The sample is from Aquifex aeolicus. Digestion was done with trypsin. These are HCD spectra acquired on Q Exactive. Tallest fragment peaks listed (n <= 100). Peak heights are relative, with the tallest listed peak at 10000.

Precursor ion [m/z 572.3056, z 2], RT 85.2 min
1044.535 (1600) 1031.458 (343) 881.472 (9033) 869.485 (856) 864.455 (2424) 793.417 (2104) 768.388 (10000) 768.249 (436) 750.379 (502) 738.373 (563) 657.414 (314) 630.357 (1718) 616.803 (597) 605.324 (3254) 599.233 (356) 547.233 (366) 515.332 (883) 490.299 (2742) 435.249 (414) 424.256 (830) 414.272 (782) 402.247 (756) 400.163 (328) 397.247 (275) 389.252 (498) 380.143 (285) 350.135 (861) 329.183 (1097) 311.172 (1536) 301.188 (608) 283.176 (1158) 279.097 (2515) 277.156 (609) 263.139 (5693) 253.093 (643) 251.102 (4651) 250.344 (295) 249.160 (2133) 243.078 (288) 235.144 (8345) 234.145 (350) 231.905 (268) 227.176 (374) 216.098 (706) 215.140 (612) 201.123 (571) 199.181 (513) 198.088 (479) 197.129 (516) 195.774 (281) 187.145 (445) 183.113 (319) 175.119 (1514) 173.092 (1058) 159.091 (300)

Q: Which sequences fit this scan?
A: VYIYDTTLR - 99%

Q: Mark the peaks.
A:
ion	m/z
y1	175.119
int TL-28	187.145
int TL-18	197.129
int TL	215.140
a2	235.144
int YI-28	249.160
int YD-28	251.102
b2	263.139
int YI	277.156
int YD	279.097
int YDT	380.143
y3	389.252
y4	490.299
y5	605.324
y6-18	750.379
y6	768.388
y7	881.472
y8	1044.535